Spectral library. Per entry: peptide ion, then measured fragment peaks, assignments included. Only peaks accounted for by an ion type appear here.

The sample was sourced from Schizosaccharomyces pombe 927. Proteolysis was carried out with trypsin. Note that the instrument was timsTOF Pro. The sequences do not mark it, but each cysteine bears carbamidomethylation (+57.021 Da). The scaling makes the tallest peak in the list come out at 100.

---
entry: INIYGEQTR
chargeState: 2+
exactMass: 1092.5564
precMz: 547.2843
ions:
- [572.28, 5, "y5-H2O"]
- [590.29, 76, "y5"]
- [753.35, 100, "y6"]
- [866.44, 23, "y7"]
- [980.48, 30, "y8"]
Estimated confidence: secure, 99%

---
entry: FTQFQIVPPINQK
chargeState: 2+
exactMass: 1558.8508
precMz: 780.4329
ions:
- [231.11, 6, "b2-H2O"]
- [356.19, 6, "internal INQ"]
- [377.18, 10, "b3"]
- [389.21, 15, "y3"]
- [422.24, 16, "internal PPIN"]
- [524.25, 7, "b4"]
- [652.31, 23, "b5"]
- [696.40, 100, "y6"]
- [765.38, 6, "b6"]
- [771.93, 6, "parent-NH3++"]
- [795.47, 11, "y7"]
- [847.44, 9, "b7-NH3"]
- [908.55, 10, "y8"]
- [1036.62, 7, "y9"]
Estimated confidence: secure, 99%

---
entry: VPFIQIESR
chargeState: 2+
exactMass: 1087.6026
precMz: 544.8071
ions:
- [262.15, 7, "y2"]
- [307.67, 1, "y5-H2O++"]
- [344.20, 4, "b3"]
- [371.19, 2, "internal QIE"]
- [389.22, 6, "internal FIQ"]
- [391.19, 9, "y3"]
- [457.28, 2, "b4"]
- [487.26, 2, "y4-NH3"]
- [504.28, 26, "y4"]
- [599.35, 5, "internal PFIQI"]
- [614.32, 6, "y5-H2O"]
- [615.31, 6, "y5-NH3"]
- [632.34, 87, "y5"]
- [728.39, 3, "y6-NH3"]
- [745.42, 100, "y6"]
- [875.46, 6, "y7-NH3"]
- [892.49, 60, "y7"]
- [971.54, 3, "y8-H2O"]
- [989.54, 40, "y8"]
Estimated confidence: secure, 99%

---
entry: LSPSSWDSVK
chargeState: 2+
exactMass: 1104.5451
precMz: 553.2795
ions:
- [333.21, 4, "y3"]
- [361.17, 3, "y6++"]
- [448.24, 6, "y4"]
- [476.18, 10, "internal SSWD"]
- [496.74, 3, "y9++"]
- [573.23, 20, "internal PSSWD"]
- [616.30, 5, "y5-H2O"]
- [634.32, 17, "y5"]
- [660.27, 9, "internal PSSWDS"]
- [721.35, 35, "y6"]
- [808.39, 77, "y7"]
- [905.43, 100, "y8"]
- [992.47, 6, "y9"]
Estimated confidence: secure, 99%

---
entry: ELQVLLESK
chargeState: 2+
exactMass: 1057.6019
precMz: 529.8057
ions:
- [215.14, 10, "a2"]
- [345.17, 17, "y3-H2O"]
- [363.19, 34, "y3"]
- [371.19, 21, "b3"]
- [399.74, 8, "y7-H2O++"]
- [476.27, 23, "y4"]
- [589.36, 100, "y5"]
- [688.42, 24, "y6"]
- [798.47, 30, "y7-H2O"]
- [799.45, 24, "y7-NH3"]
- [816.48, 52, "y7"]
Estimated confidence: secure, 99%

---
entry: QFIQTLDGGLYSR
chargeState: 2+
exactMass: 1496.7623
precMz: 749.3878
ions:
- [242.15, 5, "internal IQ"]
- [248.14, 16, "a2"]
- [258.12, 7, "b2-H2O"]
- [262.15, 8, "y2"]
- [276.13, 11, "b2"]
- [334.18, 6, "internal GLY"]
- [343.20, 14, "internal IQT"]
- [371.21, 11, "b3-H2O"]
- [372.19, 7, "b3-NH3"]
- [389.22, 36, "b3"]
- [425.21, 6, "y3"]
- [595.32, 10, "y5"]
- [601.30, 11, "b5-NH3"]
- [618.33, 5, "b5"]
- [634.34, 7, "y6-H2O"]
- [652.34, 100, "y6"]
- [676.35, 5, "y12-H2O++"]
- [767.37, 79, "y7"]
- [829.42, 7, "b7-NH3"]
- [880.46, 25, "y8"]
- [963.48, 21, "y9-H2O"]
- [981.50, 83, "y9"]
- [1092.54, 6, "y10-NH3"]
- [1109.56, 81, "y10"]
- [1222.64, 20, "y11"]
- [1497.76, 27, "parent"]
Estimated confidence: secure, 99%